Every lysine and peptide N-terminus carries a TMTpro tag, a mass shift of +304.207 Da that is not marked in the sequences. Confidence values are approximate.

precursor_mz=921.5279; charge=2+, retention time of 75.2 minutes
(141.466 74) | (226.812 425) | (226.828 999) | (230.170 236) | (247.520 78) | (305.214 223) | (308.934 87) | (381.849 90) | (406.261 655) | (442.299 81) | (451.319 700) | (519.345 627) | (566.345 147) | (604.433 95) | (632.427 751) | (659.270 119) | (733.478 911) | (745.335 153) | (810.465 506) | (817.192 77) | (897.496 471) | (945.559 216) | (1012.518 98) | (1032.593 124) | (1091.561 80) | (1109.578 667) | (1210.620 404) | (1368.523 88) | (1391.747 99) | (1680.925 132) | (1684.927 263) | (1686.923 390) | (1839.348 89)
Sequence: TLITPDSPFDK
How sure: near certain
Modifications: only the fixed ones
Molecular formula: C72[13C]14H138N14[15N]4O25
Theoretical neutral mass: 1841.0432 Da
Precursor error: -1.0 ppm
Explained intensity: 68%
Order not fixed by the main ion series: P8-F9
Fragment ions:
cleaved tag	305.214
b(1)	406.261
y(1)	451.319
b(2)	519.345
y(2)	566.345
a(3)	604.433
b(3)	632.427
internal PDSPFD	659.270
b(4)	733.478
y(4)	810.465
y(5)	897.496
b(6)	945.559
y(6)	1012.518
b(7)	1032.593
y(7)-H2O	1091.561
y(7)	1109.578
y(8)	1210.620
b(10)	1391.747

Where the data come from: Proteins were digested with trypsin. Instrument for these spectra: Orbitrap Fusion Lumos.